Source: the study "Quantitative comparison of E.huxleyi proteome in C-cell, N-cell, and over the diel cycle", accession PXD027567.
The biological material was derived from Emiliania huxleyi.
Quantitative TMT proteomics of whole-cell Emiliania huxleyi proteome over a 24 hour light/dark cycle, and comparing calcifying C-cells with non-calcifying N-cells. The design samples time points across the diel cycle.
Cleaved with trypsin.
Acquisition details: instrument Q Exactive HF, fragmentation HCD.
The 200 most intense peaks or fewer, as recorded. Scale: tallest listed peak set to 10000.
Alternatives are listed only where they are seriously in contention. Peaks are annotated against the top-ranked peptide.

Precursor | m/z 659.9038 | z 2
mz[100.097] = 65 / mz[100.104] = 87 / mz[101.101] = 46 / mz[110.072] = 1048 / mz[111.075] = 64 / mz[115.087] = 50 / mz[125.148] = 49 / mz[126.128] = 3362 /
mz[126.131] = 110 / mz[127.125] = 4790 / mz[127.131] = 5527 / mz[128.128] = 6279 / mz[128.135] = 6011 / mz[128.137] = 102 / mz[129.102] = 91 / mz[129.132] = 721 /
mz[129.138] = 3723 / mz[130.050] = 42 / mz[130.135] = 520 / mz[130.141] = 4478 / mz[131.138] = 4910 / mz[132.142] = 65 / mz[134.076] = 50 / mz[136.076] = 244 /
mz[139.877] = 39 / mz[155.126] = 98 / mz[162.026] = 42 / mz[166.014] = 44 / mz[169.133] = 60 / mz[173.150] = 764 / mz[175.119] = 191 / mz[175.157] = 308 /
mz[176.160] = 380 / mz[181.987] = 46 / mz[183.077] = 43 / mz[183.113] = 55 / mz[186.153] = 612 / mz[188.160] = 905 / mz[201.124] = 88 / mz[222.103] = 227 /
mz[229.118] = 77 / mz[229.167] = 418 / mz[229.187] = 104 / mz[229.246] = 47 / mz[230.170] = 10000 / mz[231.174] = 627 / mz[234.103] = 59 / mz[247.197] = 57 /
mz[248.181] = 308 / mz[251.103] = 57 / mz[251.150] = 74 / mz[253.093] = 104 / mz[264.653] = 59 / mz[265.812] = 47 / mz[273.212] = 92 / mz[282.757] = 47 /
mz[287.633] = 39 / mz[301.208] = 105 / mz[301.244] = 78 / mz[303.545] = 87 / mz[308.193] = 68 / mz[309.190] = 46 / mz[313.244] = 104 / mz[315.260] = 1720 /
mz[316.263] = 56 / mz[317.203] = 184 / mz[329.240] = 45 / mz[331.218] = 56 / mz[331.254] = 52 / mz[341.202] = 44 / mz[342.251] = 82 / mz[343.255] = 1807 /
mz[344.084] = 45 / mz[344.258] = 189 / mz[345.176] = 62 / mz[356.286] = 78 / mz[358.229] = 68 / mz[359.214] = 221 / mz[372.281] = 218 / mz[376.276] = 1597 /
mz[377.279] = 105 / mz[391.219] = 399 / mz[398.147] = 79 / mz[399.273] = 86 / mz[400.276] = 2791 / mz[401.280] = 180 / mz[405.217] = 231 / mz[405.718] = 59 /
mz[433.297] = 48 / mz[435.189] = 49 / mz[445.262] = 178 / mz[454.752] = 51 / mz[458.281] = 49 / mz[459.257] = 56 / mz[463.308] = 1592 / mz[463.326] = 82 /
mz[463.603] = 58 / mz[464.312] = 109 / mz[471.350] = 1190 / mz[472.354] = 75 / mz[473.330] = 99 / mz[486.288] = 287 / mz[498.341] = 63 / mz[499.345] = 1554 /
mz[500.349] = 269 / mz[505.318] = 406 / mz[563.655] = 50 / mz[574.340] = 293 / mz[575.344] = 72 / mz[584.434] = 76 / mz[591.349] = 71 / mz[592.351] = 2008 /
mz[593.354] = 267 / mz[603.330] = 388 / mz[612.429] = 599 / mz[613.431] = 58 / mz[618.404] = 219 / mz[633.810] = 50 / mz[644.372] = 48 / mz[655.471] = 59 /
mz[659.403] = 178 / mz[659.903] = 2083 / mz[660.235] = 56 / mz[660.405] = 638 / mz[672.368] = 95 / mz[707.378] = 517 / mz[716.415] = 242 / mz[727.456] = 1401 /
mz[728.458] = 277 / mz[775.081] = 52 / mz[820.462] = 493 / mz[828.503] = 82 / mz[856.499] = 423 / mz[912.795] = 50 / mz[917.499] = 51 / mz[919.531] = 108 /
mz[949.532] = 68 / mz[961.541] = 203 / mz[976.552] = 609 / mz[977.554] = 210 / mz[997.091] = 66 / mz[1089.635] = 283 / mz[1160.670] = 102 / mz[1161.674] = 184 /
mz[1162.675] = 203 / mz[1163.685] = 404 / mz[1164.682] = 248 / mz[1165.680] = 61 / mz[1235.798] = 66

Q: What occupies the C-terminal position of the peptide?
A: Lysine, i.e. K.

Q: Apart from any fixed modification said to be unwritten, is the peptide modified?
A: Yes, it has a TMT 6/10/11-plex tag on the N-terminus and a TMT 6/10/11-plex tag on K8.

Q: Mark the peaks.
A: y1 +K(tmt) 376.28, y2 +S 463.31, y3 +E 592.35, y4 +D 707.38, y5 +L 820.46, y6 +V 919.53, y7 +G 976.55, b1 +(tmt)-L 343.26, b2 +G 400.28, b3 +V 499.35, b4 +L 612.43, b5 +D 727.46, b6 +E 856.50, y3-H2O 574.34, a1 315.26, a2 372.28, a3 471.35, a4 584.43, a6 828.50, precursor++ 659.90, int. LD-CO 201.12, int. LD 229.12, cleaved tag 230.17, tag reporter 126.13, tag reporter 126.13, tag reporter 127.13, tag reporter 127.13, tag reporter 128.13, tag reporter 128.14, tag reporter 128.14, tag reporter 129.13, tag reporter 129.14, tag reporter 130.14, tag reporter 130.14, tag reporter 131.14, tag reporter isotope 132.14, cleaved tag isotope 231.17, a1 isotope 316.26, b1 isotope 344.26, y1 isotope 377.28, b2 isotope 401.28, y2 isotope 464.31, a3 isotope 472.35, b3 isotope 500.35, y3-H2O isotope 575.34, y3 isotope 593.35, b4 isotope 613.43, precursor++ isotope 660.41, b5 isotope 728.46, y7 isotope 977.55

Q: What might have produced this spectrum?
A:
1. (tmt)-LGVLDESK(tmt) (0.99)